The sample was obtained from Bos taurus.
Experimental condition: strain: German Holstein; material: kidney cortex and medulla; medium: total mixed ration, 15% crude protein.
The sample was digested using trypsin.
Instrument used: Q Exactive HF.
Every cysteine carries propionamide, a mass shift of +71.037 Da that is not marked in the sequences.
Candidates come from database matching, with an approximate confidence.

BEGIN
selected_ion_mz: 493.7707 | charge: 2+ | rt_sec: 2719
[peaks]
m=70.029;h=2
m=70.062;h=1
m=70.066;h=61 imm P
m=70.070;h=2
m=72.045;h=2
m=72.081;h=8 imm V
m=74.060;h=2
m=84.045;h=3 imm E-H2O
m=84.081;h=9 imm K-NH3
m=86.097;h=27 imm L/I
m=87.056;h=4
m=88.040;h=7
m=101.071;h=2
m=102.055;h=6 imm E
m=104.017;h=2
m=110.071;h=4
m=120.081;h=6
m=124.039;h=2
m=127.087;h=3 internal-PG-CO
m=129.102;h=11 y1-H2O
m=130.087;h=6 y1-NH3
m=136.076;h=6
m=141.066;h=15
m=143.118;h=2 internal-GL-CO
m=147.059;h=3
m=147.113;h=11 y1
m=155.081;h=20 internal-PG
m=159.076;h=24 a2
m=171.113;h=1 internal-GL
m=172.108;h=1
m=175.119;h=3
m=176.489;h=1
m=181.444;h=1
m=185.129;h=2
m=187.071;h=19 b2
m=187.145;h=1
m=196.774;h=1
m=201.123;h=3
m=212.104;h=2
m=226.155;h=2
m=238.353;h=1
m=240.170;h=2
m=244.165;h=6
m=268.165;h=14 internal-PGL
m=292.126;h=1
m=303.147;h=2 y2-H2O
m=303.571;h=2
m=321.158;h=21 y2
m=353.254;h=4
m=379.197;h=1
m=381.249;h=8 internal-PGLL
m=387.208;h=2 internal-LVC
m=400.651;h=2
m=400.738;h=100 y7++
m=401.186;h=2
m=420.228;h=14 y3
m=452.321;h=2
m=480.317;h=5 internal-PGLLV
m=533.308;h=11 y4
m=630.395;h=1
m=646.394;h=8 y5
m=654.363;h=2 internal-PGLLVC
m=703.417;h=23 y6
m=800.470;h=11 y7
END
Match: GEPGLLVCK
Confidence: near certain
Lower-ranked matches: none
PTMs: only the fixed ones
Chemical formula: C43H75N11O13S
Mass error: +0.2 ppm
Share of listed intensity explained: 81%
Cleavages seen: 7 of 8
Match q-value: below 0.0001
Source protein: long-chain-fatty-acid--CoA ligase (SLC27A2, F1MQP2)
Position in protein: 367-375
Taxon: Bos taurus